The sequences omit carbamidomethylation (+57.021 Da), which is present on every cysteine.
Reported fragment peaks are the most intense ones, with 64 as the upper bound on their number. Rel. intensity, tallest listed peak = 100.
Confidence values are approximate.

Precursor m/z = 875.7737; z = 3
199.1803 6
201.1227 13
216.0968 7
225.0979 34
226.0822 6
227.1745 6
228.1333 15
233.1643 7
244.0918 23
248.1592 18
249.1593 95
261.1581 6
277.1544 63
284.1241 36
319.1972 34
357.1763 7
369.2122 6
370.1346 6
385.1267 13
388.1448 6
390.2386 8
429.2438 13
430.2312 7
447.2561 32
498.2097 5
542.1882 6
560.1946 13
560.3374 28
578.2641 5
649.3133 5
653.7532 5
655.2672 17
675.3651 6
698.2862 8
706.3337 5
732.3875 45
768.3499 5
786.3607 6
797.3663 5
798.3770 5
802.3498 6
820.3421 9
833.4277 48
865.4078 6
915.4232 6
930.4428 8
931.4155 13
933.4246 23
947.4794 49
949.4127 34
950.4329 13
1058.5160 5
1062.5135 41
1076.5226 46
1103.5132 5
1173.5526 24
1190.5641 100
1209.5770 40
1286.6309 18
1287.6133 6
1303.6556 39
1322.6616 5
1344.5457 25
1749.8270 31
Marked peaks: 248.1592 [y2 +TK] | 319.1972 [y3 +A] | 447.2561 [y4 +Q] | 560.3374 [y5 +I] | 675.3651 [y6 +D] | 732.3875 [y7 +G] | 833.4277 [y8 +T] | 947.4794 [y9 +N] | 1076.5226 [y10 +E] | 1190.5641 [y11 +N] | 1303.6556 [y12 +I] | 277.1544 [b2 +YI] | 390.2386 [b3 +L] | 649.3133 [b6 +SGD] | 706.3337 [b7 +G] | 1062.5135 [b11] | 1209.5770 [b12 +F] | 1322.6616 [b13 +I] | 429.2438 [y4-H2O] | 430.2312 [y4-NH3] | 930.4428 [y9-NH3] | 1058.5160 [y10-H2O] | 1286.6309 [y12-NH3] | 931.4155 [b10-H2O] | 249.1593 [a2] | 199.1803 [internal IL-CO] | 201.1227 [internal LS] | 216.0968 [internal NT] | 226.0822 [internal NE-H2O] | 227.1745 [internal IL] | 228.1333 [internal IN] | 233.1643 [internal LF-CO] | 244.0918 [internal NE] | 261.1581 [internal LF] | 357.1763 [internal INE] | 388.1448 [internal NTGD]
Candidate sequences: {"YILSGDGAGDLFIINENTGDIQATK": 0.99}
Modifications: none
Theoretical neutral mass: 2624.2970 Da
Precursor error: +0.9 ppm
Backbone bonds with an ion: 17 of 24
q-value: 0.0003
Order not shown by the fragments: Y1-I2, S4-D6, A8-L11, T24-K25

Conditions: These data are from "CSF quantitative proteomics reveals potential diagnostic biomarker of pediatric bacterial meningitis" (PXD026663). The sample under study is from Homo sapiens. Label-free proteomics of cerebrospinal fluid from children with bacterial meningitis, viral meningitis and non-infected hospital controls. The aim is to find proteins that distinguish bacterial meningitis from the other groups as diagnostic biomarkers. Experimental condition: material: cerebrospinal fluid. Enzymatic digestion was performed using trypsin. Instrument used: Q Exactive. Note that fragments of known charge are reported as if singly charged.